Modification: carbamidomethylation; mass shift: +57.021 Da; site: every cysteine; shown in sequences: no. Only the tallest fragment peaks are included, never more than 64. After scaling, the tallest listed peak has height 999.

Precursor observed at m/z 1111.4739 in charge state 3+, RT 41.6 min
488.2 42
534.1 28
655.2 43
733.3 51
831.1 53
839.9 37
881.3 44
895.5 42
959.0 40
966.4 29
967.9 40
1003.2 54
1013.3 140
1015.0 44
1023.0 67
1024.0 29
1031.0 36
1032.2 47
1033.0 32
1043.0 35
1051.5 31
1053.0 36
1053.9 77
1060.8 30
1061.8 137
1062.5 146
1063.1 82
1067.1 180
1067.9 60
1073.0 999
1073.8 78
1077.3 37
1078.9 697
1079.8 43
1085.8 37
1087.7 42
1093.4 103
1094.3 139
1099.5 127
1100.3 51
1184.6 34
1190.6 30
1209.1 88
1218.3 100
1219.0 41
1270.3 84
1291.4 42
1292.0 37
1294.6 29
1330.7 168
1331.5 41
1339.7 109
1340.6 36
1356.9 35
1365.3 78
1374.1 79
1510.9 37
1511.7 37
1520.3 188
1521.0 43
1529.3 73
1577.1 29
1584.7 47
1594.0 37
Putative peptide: EREHQASQEAQQQQQQQGLSDQDS[Phospho]PDEK
ID confidence: 0.98
Also possible: none
Modifications: phosphorylation on S24
Calculated monoisotopic mass: 3331.3975 Da
Error: +0.7 ppm
Share of listed intensity explained: 39%
Backbone bonds with an ion: 10 of 27
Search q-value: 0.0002
Source protein: Transmembrane and coiled-coil domains protein 2 (Tmcc2, Q80W04)
Order not fixed by the main ion series: E1-Q8, E9-Q11, L19-S20, Q22-D23, P25-D26, E27-K28
Interpreted peaks: {"488.2": "y4", "655.2": "y5", "733.3": "b6-H2O", "839.9": "b14^2+", "881.3": "y7-NH3", "966.4": "b8", "1013.3": "y8", "1032.2": "b17^2+", "1060.8": "b18^2+", "1063.1": "b27^3+ or y27-NH3^3+", "1078.9": "p-H3PO4^3+", "1209.1": "b21-H2O^2+", "1218.3": "b21^2+", "1270.3": "y11", "1294.6": "b11", "1330.7": "b23-H2O^2+", "1339.7": "b23^2+", "1374.1": "b24-H3PO4^2+", "1520.3": "b26-H2O^2+", "1529.3": "b26^2+"}

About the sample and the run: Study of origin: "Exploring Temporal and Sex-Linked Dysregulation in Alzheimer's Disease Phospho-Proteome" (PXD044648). The sample is from Mus musculus. Experimental condition: material: hippocampus; time: 9 months of age; extract: TiO2-enriched phosphopeptides. The digestion used trypsin. The mass spectrometer used was LTQ Orbitrap Elite, with CID as the fragmentation method. Fragment tolerance: 0.5 m/z.